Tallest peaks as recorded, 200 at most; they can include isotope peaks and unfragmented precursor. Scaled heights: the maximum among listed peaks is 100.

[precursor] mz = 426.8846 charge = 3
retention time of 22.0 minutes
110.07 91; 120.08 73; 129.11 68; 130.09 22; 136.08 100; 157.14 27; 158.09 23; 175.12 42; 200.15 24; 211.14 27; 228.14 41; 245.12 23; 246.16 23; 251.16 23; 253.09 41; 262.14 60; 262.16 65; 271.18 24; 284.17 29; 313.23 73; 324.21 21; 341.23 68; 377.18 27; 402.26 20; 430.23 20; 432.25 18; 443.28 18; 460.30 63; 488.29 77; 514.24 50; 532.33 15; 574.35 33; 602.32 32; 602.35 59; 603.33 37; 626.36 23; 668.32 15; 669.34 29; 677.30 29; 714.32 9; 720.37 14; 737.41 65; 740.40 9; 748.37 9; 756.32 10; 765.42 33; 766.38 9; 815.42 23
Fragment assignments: {"110.07": "imm H", "120.08": "imm F", "136.08": "imm Y", "158.09": "y1-NH3", "200.15": "a2", "228.14": "b2", "245.12": "y2-NH3", "253.09": "HD internal", "313.23": "a3", "341.23": "b3", "377.18": "y3", "460.30": "a4", "488.29": "b4", "514.24": "y4", "574.35": "a5", "602.35": "b5", "677.30": "y5", "748.37": "b6-NH3"}
Putative peptide: RALFNYHDSR
Est. probability: 99%
Share of listed intensity explained: 52%
Backbone bonds with an ion: 6 of 9
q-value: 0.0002
Protein's organism: Mus musculus

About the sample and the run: Sample species: Mus musculus. The study seeks interaction partners of the testis serine protease PRSS37. GFP immunoprecipitations from testis lysates of PRSS37-EGFP knock-in heterozygous mice (three) were compared with those from pAcr-EGFP transgenic mice (three), which served as negative controls for nonspecific binding to anti-GFP beads. Sample details: material: testis; genotype: PRSS37-EGFP knock-in heterozygous; extract: anti-GFP immunoprecipitation. enzyme=trypsin. The measurements were made on TripleTOF 5600.